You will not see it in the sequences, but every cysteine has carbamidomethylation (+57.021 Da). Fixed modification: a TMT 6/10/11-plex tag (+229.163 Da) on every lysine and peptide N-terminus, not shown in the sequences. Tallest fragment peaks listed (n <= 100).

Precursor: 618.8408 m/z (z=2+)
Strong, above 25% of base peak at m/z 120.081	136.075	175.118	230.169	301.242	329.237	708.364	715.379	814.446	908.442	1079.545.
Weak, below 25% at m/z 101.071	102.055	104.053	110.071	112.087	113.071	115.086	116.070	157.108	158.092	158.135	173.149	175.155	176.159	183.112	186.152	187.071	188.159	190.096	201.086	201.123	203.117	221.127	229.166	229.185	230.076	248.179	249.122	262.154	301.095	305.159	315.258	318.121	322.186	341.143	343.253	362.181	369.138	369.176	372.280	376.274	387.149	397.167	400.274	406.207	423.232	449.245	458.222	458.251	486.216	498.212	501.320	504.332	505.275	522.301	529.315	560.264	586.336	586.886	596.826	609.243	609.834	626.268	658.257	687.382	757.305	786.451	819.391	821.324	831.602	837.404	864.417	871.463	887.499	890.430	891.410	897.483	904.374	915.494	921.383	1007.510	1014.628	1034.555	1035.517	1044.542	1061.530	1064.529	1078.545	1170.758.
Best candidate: VAEGEVTFR, 0.99
Molecular formula: C52[13C]4H90N13[15N]O17
Monoisotopic mass: 1235.6713 Da
Share of listed intensity explained: 67%
Bond coverage: 8 of 8
From protein: Histidine kinase/HSP90-like ATPase domain-containing protein (NEMVEDRAFT_v1g181671, A7RT97)
Residues: 393-401
Organism: Nematostella vectensis
Neutral mass: 1235.667 Da
Peak labels: y(1) 175.118, y(2) 322.186, y(3) 423.232, y(4) 522.301, y(6) 708.364, y(7) 837.404, y(8) 908.442, b(1) 329.237, b(2) 400.274, b(3) 529.315, b(4) 586.336, b(5) 715.379, b(6) 814.446, b(7) 915.494, y(1)-H2O 157.108, y(1)-NH3 158.092, y(2)-NH3 305.159, y(3)-NH3 406.207, y(4)-NH3 505.275, y(7)-H2O 819.391, y(8)-H2O 890.430, y(8)-NH3 891.410, b(7)-H2O 897.483, b(8)-H2O 1044.542, a(1) 301.242, a(2) 372.280, a(3) 501.320, a(5) 687.382, a(6) 786.451, a(7) 887.499, precursor-H2O²⁺ 609.834, int VT-H2O 183.112, int EG 187.071, int AE 201.086, int VT 201.123, int TF-CO 221.127, int TF 249.122, int AEGE 387.149, imm. E 102.055, imm. R-NH3 112.087, imm. F 120.081, cleaved tag 230.169

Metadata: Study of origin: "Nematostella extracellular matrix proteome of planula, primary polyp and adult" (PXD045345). Species sampled: Nematostella vectensis. Sample conditions: material: decellularized mesoglea (extracellular matrix). The digestion used trypsin. Measurements were performed with Q Exactive as the instrument.